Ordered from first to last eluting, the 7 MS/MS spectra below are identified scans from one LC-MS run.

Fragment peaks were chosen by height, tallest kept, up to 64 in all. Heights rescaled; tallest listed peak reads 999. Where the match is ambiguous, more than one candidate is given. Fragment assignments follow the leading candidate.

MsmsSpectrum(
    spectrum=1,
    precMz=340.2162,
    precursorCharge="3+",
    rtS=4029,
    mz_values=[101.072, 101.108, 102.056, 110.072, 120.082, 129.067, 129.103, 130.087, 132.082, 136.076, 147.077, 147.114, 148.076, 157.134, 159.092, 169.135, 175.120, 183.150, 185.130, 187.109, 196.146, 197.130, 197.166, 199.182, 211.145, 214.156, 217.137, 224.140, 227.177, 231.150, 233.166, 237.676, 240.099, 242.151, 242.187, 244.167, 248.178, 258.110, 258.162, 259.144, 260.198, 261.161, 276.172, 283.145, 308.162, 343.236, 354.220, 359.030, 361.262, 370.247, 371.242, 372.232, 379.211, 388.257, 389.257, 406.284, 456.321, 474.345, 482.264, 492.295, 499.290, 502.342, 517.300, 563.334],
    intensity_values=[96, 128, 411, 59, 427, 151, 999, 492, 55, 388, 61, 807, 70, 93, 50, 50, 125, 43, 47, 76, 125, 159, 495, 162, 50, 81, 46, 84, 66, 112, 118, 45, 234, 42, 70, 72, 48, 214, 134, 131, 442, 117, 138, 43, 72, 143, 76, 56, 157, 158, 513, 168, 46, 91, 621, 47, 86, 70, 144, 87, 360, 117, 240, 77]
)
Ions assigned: 129.10 -> y1-H2O; 147.11 -> y1; 389.26 -> b3; 371.24 -> b3-H2O; 130.09 -> y1-NH3; 260.20 -> y2; 120.08 -> immonium F; 102.06 -> immonium E; 499.29 -> y4-H2O; 517.30 -> y4; 240.10 -> internal EQ-H2O; 258.11 -> internal EQ; 199.18 -> internal LI-CO; 370.25 -> y3-H2O; 361.26 -> a3; 276.17 -> b2; 258.16 -> b2-H2O; 259.14 -> b2-NH3; 101.11 -> a1; 233.17 -> internal FL-CO; 502.34 -> b4; 261.16 -> internal FL; 101.07 -> immonium Q; 388.26 -> y3; 214.16 -> internal QL-CO; 474.35 -> a4; 242.19 -> y2-H2O; 227.18 -> internal LI; 248.18 -> a2; 242.15 -> internal QL
Peptide: KFLIEQLK (99%)
Formula: C49H83N11O12; Theoretical neutral mass: 1017.6223 Da; Share of listed intensity explained: 69%; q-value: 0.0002; Organism: Candida albicans

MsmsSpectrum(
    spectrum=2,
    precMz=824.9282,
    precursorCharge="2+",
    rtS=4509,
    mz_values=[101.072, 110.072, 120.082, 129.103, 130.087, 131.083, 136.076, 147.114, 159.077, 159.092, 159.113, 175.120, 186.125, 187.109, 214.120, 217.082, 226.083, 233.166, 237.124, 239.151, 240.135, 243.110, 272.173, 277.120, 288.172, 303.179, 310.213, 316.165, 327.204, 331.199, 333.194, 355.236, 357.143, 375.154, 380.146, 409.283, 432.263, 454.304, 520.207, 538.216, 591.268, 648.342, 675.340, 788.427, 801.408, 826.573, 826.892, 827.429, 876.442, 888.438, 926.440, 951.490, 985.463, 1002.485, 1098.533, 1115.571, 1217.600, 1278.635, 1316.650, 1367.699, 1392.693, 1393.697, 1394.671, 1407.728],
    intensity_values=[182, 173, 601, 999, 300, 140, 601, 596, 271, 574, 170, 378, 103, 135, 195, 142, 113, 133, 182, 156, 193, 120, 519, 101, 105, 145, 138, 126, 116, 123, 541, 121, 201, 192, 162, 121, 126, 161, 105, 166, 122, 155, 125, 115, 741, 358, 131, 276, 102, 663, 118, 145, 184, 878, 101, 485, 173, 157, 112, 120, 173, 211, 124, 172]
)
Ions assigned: 129.10 -> y1-H2O; 888.44 -> b8; 120.08 -> immonium F; 147.11 -> y1; 159.09 -> immonium W; 333.19 -> y2; 130.09 -> y1-NH3; 1393.70 -> y12 M+1; 240.14 -> b2-NH3; 101.07 -> immonium Q; 1217.60 -> b11; 1392.69 -> y12; 239.15 -> b2-H2O; 648.34 -> y5; 432.26 -> y3; 316.17 -> y2-NH3
Peptide: KQGFANQNITDVWK (90%)
Formula: C74H113N21O22; Theoretical neutral mass: 1647.8369 Da; Share of listed intensity explained: 37%; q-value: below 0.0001; Organism: Candida albicans

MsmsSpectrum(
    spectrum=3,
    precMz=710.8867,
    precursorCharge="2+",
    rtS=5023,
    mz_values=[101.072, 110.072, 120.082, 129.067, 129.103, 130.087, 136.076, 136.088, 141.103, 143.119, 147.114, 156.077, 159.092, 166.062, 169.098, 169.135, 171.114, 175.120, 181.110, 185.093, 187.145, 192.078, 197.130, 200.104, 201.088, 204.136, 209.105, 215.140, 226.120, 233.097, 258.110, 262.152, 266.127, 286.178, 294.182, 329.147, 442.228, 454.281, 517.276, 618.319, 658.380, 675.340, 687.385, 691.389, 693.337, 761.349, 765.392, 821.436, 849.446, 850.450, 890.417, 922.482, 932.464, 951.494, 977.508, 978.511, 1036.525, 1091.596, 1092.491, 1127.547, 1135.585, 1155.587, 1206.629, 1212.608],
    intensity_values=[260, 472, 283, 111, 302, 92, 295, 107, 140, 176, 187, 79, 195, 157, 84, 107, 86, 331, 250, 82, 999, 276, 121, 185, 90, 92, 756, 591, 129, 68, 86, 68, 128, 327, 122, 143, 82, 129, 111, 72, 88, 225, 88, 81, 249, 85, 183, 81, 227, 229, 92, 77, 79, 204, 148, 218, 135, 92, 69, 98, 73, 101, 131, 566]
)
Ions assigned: 187.15 -> a2; 215.14 -> b2; 110.07 -> immonium H; 286.18 -> b3; 129.10 -> y1-H2O; 136.08 -> immonium Y; 120.08 -> immonium F; 147.11 -> y1; 1036.53 -> y9; 1206.63 -> y11; 454.28 -> y4; 197.13 -> b2-H2O; 204.14 -> y2; 130.09 -> y1-NH3; 658.38 -> y6; 821.44 -> y7; 922.48 -> y8; 1135.59 -> y10
Peptide: TIAVNTYGFHIGK (99%)
Formula: C66H101N17O18; Theoretical neutral mass: 1419.7510 Da; Share of listed intensity explained: 37%; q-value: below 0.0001
Looks chimeric with: AGAELQSATSAAVSR (2+, m/z 709.87): 129.07 -> b2; 175.12 -> y1; 200.10 -> b3; 262.15 -> y2; 329.15 -> b4; 849.45 -> y9; 977.51 -> y10

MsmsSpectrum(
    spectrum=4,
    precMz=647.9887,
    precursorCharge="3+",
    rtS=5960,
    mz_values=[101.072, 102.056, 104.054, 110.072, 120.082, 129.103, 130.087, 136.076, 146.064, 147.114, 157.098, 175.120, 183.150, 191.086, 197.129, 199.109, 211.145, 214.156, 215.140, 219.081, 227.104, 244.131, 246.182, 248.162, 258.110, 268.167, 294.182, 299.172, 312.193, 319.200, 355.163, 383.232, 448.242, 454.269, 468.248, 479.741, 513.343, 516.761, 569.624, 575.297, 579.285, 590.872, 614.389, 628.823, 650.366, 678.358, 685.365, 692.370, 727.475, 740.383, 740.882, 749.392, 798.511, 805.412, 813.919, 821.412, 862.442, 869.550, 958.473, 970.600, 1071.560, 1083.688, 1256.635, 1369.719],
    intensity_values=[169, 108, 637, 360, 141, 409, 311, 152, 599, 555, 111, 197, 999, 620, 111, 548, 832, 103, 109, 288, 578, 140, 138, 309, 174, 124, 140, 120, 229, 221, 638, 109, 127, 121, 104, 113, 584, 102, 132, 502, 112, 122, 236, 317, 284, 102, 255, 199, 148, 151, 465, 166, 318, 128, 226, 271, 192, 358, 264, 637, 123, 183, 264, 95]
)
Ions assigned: 355.16 -> internal PEQ; 104.05 -> immonium M; 191.09 -> a2; 147.11 -> y1; 575.30 -> y15(3+); 740.88 -> y13-NH3(2+); 129.10 -> y1-H2O; 110.07 -> immonium H; 628.82 -> y11(2+); 130.09 -> y1-NH3; 248.16 -> y2; 219.08 -> b2; 821.41 -> y7; 1256.64 -> y11; 958.47 -> y8; 685.37 -> y12(2+); 813.92 -> y14(2+); 319.20 -> y3; 692.37 -> y6; 862.44 -> y15(2+); 101.07 -> immonium Q; 749.39 -> y13(2+); 740.38 -> y13-H2O(2+); 448.24 -> y4; 1071.56 -> y9; 299.17 -> internal QIG; 479.74 -> y8(2+); 579.29 -> y5; 102.06 -> immonium E; 468.25 -> internal PEQI; 1369.72 -> y12
Peptide: MSPEQIGQLHELMEATK (99%)
Formula: C82H136N22O28S2; Theoretical neutral mass: 1940.9336 Da; Share of listed intensity explained: 49%; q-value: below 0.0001; Organism: Candida albicans
Looks chimeric with: LPITAAITPGIVK (2+, m/z 647.41): 211.15 -> b2; 246.18 -> y2; 513.34 -> y5; 614.39 -> y6; 727.48 -> y7; 798.51 -> y8; 869.55 -> y9; 970.60 -> y10; 1083.69 -> y11

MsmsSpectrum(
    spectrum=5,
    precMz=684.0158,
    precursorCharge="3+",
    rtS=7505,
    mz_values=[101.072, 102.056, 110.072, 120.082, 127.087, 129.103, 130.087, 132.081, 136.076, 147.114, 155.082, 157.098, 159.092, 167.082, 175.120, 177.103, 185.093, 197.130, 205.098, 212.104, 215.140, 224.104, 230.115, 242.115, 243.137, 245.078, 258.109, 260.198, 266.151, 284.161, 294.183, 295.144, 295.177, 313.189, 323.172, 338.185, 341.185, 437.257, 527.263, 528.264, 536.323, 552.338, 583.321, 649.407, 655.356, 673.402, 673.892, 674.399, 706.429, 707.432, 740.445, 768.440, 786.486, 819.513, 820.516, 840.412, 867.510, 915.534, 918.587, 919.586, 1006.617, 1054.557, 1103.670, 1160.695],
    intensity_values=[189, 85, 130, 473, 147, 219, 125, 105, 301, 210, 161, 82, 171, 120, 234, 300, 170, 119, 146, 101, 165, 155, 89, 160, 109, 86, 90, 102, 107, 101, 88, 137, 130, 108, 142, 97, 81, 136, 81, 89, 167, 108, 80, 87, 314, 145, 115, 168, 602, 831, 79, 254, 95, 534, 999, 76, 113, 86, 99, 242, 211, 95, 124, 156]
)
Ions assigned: 120.08 -> immonium F; 129.10 -> y1-H2O; 147.11 -> y1; 101.07 -> a1; 130.09 -> y1-NH3; 258.11 -> b2; 230.12 -> a2; 294.18 -> y2; 102.06 -> immonium E; 840.41 -> y14(2+)
Peptide: QELIDEIEADEKLTEFK (90%)
Formula: C90H144N20O34; Theoretical neutral mass: 2049.0154 Da; Share of listed intensity explained: 14%; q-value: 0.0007; Organism: Candida albicans

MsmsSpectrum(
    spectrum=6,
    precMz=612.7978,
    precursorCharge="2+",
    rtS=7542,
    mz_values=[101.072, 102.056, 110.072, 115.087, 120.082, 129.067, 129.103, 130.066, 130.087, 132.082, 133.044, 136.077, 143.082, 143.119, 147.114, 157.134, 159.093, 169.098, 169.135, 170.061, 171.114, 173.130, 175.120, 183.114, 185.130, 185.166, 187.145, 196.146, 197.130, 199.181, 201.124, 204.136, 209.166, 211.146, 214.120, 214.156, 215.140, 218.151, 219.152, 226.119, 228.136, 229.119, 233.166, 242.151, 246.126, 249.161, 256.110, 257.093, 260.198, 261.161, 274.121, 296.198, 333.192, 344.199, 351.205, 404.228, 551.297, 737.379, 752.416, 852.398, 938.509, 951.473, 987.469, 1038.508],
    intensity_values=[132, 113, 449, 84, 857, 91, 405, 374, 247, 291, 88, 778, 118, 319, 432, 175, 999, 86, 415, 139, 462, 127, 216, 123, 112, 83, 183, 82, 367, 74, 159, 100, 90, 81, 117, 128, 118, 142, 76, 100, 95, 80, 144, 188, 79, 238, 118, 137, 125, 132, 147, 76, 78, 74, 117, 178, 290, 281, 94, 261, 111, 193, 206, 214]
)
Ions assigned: 159.09 -> immonium W; 120.08 -> immonium F; 551.30 -> y5; 737.38 -> y6; 852.40 -> y7; 175.12 -> y1; 1038.51 -> y9; 951.47 -> y8; 404.23 -> y4; 274.12 -> b2; 256.11 -> b2-H2O; 246.13 -> a2; 333.19 -> y3
Peptide: WSVDWFATGR (99%)
Formula: C58H77N15O15; Theoretical neutral mass: 1223.5724 Da; Share of listed intensity explained: 30%; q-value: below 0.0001; Organism: Candida albicans

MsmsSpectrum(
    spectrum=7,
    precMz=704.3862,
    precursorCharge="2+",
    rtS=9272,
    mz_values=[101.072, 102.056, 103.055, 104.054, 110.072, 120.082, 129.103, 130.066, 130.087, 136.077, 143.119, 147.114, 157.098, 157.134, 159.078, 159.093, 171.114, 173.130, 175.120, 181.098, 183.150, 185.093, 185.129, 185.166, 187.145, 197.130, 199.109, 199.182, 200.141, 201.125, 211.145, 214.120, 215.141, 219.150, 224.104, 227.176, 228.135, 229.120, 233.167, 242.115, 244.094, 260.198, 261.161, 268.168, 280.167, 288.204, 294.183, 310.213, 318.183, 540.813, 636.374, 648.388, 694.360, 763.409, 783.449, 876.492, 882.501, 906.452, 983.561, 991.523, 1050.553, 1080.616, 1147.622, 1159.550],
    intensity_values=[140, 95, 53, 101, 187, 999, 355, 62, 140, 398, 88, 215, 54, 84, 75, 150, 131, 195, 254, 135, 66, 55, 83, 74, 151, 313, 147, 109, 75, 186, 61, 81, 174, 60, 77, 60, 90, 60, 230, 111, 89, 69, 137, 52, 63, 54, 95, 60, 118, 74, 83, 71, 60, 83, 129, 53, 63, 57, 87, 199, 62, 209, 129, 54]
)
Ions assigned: 120.08 -> immonium F; 175.12 -> y1; 233.17 -> a2; 991.52 -> y8; 261.16 -> b2; 1147.62 -> y10; 318.18 -> b3; 763.41 -> y6; 648.39 -> y5; 288.20 -> y2; 876.49 -> y7
Peptide: LFGVDIDFVNLR (99%)
Formula: C66H102N16O18; Theoretical neutral mass: 1406.7558 Da; Share of listed intensity explained: 28%; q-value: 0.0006; Organism: Candida albicans
Looks chimeric with: ITLPTVFGLTAFK (2+, m/z 704.42): 147.11 -> y1; 215.14 -> b2; 294.18 -> y2; 636.37 -> y6; 783.45 -> y7; 983.56 -> y9; 1080.62 -> y10

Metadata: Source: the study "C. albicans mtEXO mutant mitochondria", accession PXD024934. Sample organism: Candida albicans. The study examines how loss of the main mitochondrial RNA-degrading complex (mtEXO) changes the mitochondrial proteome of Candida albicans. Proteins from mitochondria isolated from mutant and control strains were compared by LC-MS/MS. Isolated mitochondria; filter-aided sample preparation with trypsin digestion on 30 kDa spin filters; LC-MS/MS on an LTQ Orbitrap Elite. Recorded for this sample: material: isolated mitochondria; extract: FASP trypsin digest. The protease used was trypsin. Instrument: LTQ Orbitrap Elite (fragmentation by HCD).